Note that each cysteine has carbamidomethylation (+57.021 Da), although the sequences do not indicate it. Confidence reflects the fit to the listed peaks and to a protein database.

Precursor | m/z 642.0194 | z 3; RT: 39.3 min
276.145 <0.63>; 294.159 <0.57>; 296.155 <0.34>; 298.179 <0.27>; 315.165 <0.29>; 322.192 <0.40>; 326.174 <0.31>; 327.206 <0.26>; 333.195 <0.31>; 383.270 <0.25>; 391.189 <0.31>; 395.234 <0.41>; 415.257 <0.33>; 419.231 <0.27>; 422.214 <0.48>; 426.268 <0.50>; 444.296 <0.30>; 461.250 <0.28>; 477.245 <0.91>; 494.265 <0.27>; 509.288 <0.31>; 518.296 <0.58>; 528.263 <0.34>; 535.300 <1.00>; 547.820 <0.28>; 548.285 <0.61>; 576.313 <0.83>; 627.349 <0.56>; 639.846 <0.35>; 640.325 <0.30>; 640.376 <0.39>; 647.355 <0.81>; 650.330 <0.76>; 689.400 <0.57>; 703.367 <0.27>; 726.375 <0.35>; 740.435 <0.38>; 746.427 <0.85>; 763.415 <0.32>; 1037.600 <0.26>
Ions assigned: 333.195 (y2), 461.250 (y3), 548.285 (y4), 647.355 (y5), 746.427 (y6), 294.159 (b3), 422.214 (b4), 535.300 (b5), 650.330 (b6), 763.415 (b7), 276.145 (b3-H2O)
Candidate peptides:
1) GVHQLDIETGKVVSQWK	99%
Elemental formula: C86H138N24O26 | Theoretical neutral mass: 1923.0214 Da | Intensity explained: 37% | Cleavages seen: 10 of 16 | From protein: Vacuolar import/degradation Vid27 C-terminal domain-containing protein (LOC123401525, A0A8I6YBY7) | Order not shown by the fragments: G1-H3, E8-K11, W16-K17

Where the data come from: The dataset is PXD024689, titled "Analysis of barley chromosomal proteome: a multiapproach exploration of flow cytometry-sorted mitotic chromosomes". The sample is from Hordeum vulgare. The sample: strain: Morex. Proteins were digested with trypsin. Analysis was carried out on maXis.